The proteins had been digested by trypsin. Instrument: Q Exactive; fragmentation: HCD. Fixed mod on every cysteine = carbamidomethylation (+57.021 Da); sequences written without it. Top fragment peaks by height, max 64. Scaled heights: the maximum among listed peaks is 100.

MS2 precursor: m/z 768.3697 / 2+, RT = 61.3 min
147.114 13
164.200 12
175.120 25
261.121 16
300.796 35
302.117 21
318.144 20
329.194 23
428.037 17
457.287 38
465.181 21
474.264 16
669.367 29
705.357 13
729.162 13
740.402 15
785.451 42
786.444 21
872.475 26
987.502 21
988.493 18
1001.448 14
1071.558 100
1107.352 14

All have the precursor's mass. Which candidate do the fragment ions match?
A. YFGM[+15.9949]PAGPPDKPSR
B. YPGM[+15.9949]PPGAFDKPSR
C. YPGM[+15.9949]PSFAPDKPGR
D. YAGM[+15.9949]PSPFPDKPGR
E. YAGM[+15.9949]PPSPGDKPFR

It is C, YPGM[+15.9949]PSFAPDKPGR.

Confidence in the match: 99%
Matched peaks: y1 (175.120); b2 (261.121); int PGM[+15.9949] (302.117); b3 (318.144); y3 (329.194); y4 (457.287); b4 (465.181); y6 (669.367); y7 (740.402); y10 (1071.558)